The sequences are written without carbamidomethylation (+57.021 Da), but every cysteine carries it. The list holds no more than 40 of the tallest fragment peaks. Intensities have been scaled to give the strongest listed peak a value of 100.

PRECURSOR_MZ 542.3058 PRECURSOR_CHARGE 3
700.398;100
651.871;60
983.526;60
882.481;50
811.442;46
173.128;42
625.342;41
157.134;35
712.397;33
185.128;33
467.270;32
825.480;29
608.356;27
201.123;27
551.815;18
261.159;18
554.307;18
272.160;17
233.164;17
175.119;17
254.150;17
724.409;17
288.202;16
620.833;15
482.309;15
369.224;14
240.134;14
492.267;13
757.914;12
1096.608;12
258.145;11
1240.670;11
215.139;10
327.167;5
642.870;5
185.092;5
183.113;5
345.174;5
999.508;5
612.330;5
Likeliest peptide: LASLGSLTASVAHEIR, very strong, 99%
Calculated mass: 1623.8944 Da | Stretches of unproven order: L1-A2, G5-S6, H13-E14
Fragment ions: 175.119 y1, 288.202 y2, 554.307 y4, 625.342 y5, 724.409 y6, 811.442 y7, 882.481 y8, 983.526 y9, 492.267 y9 2+, 1096.608 y10, 1240.670 y12, 620.833 y12 2+, 185.128 b2, 272.160 b3, 254.150 b3-H2O, 157.134 a2, 173.128 int SL-CO, 183.113 int SL-H2O, 201.123 int SL, 215.139 int LT, 240.134 int SLG-H2O, 258.145 int SLG, 345.174 int SLGS

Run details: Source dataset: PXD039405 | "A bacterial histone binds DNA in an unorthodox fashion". Experimental condition: organism: Bdellovibrio bacteriovorus; material: cells; extract: whole cell extract; method: Q Exactive, HCD, 120 min gradient. Protein digestion was performed with trypsin. The fragments were produced by HCD.